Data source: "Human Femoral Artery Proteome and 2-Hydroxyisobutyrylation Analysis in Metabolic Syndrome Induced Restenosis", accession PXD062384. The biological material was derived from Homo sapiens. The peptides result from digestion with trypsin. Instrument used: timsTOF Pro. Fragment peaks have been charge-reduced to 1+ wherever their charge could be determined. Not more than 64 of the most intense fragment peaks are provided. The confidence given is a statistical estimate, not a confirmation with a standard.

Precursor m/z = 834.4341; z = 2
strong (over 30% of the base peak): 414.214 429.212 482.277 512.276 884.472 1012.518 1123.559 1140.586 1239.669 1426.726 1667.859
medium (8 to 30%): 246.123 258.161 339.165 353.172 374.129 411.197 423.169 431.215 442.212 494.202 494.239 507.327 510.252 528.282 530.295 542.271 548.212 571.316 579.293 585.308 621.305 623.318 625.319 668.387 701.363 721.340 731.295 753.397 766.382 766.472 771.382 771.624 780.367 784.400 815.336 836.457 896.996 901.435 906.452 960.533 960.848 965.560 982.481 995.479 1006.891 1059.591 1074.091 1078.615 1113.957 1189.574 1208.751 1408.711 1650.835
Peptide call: ELWVQQLMQHLDK
Estimated probability: 0.99
Molecular formula: C75H118N20O21S | Precursor error: +2.1 ppm | Share of listed intensity explained: 49% | From protein: C-C motif chemokine 21 (CCL21, O00585) | Location: 80-92 | Neutral mass: 1666.854 Da | Residues the ladder does not order: E1-W3, M8-Q9, H10-K13
What each peak is:
| m/z | ion |
|---|---|
| 512.276 | y4+ |
| 771.382 | y6+ |
| 884.472 | y7+ |
| 1012.518 | y8+ |
| 1140.586 | y9+ |
| 1239.669 | y10+ |
| 429.212 | b3+ |
| 528.282 | b4+ |
| 784.400 | b6+ |
| 623.318 | y5-NH3+ |
| 1123.559 | y9-NH3+ |
| 1408.711 | y11-NH3+ |
| 411.197 | b3-H2O+ |
| 766.382 | b6-H2O+ |
| 1667.859 | parent+ |
| 414.214 | int(WVQ) |
| 494.239 | int(QHLD) |
| 510.252 | int(LMQH) |
| 542.271 | int(WVQQ) |